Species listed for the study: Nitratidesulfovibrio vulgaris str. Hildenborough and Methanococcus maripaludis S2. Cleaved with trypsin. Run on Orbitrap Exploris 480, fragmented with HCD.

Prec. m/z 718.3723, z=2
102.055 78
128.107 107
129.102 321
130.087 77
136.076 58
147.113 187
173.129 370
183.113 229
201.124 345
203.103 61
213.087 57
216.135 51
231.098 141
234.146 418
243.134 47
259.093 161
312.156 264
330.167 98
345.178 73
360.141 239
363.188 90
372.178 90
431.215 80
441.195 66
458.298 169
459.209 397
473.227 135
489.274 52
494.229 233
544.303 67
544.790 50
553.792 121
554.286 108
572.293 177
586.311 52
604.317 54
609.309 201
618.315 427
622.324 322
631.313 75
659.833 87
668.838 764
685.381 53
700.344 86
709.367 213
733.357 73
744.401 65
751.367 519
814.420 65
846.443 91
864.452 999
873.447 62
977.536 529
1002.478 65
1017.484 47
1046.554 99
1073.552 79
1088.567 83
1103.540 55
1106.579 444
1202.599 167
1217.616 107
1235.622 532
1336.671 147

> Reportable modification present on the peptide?
No modification to report.

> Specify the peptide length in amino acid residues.
Residues: 12.

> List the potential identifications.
{"VTEEILEKMESK": "confident"}

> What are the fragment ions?
102.055 (Imm-E), 129.102 (y1-H2O), 130.087 (y1-NH3), 147.113 (y1), 173.129 (a2), 183.113 (b2-H2O), 201.124 (b2), 203.103 (int TE-CO), 213.087 (int TE-H2O), 216.135 (y2-H2O), 231.098 (int TE), 234.146 (y2), 243.134 (int EI), 259.093 (int EE), 312.156 (b3-H2O), 330.167 (b3), 345.178 (y3-H2O), 360.141 (int TEE), 363.188 (y3), 372.178 (int EEI), 431.215 (a4), 441.195 (b4-H2O), 459.209 (b4), 473.227 (int TEEI), 489.274 (y8 2+), 494.229 (y4), 544.303 (a5), 544.790 (y9-H2O 2+), 553.792 (y9 2+), 554.286 (b5-H2O), 572.293 (b5), 604.317 (y5-H2O), 609.309 (y10-H2O 2+), 618.315 (y10 2+), 622.324 (y5), 659.833 (y11-H2O 2+), 668.838 (y11 2+), 685.381 (b6), 709.367 (parent-H2O 2+), 733.357 (y6-H2O), 751.367 (y6), 814.420 (b7), 846.443 (y7-H2O), 864.452 (y7), 977.536 (y8), 1073.552 (b9), 1088.567 (y9-H2O), 1106.579 (y9), 1202.599 (b10), 1217.616 (y10-H2O), 1235.622 (y10), 1336.671 (y11)

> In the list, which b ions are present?
b2, b3, b4, b5, b6, b7, b9 and b10.